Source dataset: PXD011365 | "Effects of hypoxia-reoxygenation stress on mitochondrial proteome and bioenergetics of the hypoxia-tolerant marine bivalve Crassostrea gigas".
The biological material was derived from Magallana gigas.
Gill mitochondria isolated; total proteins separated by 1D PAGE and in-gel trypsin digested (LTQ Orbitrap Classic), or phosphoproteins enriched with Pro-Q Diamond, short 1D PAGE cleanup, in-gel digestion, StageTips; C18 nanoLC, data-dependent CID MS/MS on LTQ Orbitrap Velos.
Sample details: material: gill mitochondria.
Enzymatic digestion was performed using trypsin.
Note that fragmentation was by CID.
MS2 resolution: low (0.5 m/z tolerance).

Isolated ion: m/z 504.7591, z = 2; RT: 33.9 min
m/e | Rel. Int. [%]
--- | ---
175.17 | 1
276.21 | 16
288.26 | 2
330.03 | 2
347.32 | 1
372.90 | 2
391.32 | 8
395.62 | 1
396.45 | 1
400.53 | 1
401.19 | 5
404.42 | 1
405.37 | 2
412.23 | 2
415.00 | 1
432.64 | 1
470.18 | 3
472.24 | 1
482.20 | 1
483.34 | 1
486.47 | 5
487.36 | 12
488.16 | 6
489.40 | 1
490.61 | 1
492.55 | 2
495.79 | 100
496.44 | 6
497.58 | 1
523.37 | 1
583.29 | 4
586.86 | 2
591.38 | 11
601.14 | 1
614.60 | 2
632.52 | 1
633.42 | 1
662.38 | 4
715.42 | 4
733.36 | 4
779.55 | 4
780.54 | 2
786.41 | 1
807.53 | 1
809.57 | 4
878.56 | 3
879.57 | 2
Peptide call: QAFASIDTR, 0.99
Modified residues: none
Calculated monoisotopic mass: 1007.5036 Da
Mass error: +0.0 ppm
Intensity explained: 69%
Backbone bonds with an ion: 5 of 8
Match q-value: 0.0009
Neutral mass: 1007.504 Da
Matched peaks: y2 276.21, y3 391.32, b4-NH3 401.19, b5-H2O or y4-NH3 487.36, precursor-H2O 2+ 495.79, y5 591.38, y6 662.38, b7-H2O 715.42, b7 733.36, y7 809.57